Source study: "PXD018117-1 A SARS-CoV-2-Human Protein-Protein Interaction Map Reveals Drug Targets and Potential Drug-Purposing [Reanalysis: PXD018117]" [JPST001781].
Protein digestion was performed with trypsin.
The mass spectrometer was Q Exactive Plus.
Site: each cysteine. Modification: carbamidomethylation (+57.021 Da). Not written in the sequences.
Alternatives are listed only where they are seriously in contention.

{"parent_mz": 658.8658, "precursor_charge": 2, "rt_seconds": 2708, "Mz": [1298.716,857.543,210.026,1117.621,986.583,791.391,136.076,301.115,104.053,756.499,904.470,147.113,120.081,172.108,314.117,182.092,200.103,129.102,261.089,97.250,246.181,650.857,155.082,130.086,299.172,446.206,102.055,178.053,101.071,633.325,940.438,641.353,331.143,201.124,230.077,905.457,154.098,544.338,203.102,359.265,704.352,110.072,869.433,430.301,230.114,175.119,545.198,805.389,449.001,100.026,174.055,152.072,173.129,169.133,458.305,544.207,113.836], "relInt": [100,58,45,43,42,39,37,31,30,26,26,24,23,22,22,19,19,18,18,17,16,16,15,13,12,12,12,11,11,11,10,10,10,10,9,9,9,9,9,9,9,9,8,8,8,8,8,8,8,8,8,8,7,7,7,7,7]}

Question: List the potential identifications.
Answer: QAMETVINALVK
Est. probability: 99%

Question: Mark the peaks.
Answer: a(1) at 101.071 | E immonium at 102.055 | M immonium at 104.053 | y(1)-H2O at 129.102 | y(1)-NH3 at 130.086 | y(1) at 147.113 | a(2) at 172.108 | int. TV-CO at 173.129 | b(2)-H2O at 182.092 | b(2) at 200.103 | int. TV at 201.124 | y(2) at 246.181 | int. ME at 261.089 | int. INA at 299.172 | b(3)-NH3 at 314.117 | b(3) at 331.143 | y(3) at 359.265 | y(4) at 430.301 | b(5)-NH3 at 544.207 | y(5) at 544.338 | y(7) at 756.499 | y(8) at 857.543 | y(9) at 986.583 | y(10) at 1117.621

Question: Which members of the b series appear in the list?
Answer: b2 and b3.

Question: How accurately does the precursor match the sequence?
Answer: Calculated m/z 658.8658 implies an error of +0.1 ppm.

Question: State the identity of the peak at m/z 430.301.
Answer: The ion at m/z 430.301 is y(4), corresponding to the last 4 residues (ALVK), charge 1+.

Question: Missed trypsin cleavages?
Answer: No.